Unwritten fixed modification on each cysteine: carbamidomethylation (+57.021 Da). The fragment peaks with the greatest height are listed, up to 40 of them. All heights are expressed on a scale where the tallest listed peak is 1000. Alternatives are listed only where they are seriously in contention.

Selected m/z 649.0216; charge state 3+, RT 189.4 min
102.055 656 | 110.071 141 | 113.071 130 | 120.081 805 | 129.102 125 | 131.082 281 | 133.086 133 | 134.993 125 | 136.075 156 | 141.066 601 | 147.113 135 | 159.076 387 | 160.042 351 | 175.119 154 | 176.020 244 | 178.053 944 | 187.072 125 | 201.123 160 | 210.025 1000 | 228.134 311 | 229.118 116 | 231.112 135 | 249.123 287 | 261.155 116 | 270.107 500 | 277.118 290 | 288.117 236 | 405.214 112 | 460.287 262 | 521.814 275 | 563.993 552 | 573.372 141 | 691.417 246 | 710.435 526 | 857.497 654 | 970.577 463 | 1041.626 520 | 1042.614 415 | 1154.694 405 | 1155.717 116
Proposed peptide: GTEFEGAVIALFHLLATR (confident)
PTMs: none; Elemental formula: C90H141N23O25; Precursor mass error: -2.0 ppm; Explained intensity: 60%; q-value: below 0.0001; Measured neutral mass: 1944.043 Da
Explained peaks: {"imm E": 102.055, "imm H": 110.071, "imm F": 120.081, "a(2)": 131.082, "b(2)-H2O": 141.066, "b(2)": 159.076, "y(1)": 175.119, "int EG": 187.072, "int GAV": 228.134, "int EF-CO": 249.123, "b(3)-H2O": 270.107, "int EF": 277.118, "b(3)": 288.117, "y(4)": 460.287, "y(5)": 573.372, "y(13)++": 691.417, "y(6)": 710.435, "y(7)": 857.497, "y(8)": 970.577, "y(9)": 1041.626, "y(10)": 1154.694}

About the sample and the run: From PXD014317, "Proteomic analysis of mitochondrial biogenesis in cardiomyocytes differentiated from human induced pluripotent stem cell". Species listed for the study: Homo sapiens and Mus musculus. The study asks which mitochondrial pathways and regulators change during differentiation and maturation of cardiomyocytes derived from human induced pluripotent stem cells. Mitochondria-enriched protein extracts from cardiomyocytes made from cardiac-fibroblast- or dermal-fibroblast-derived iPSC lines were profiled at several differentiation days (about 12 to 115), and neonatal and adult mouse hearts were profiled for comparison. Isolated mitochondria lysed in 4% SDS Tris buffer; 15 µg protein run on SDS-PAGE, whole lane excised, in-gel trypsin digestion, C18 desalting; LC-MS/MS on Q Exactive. Digestion of the proteins employed trypsin. Which instrument? Q Exactive.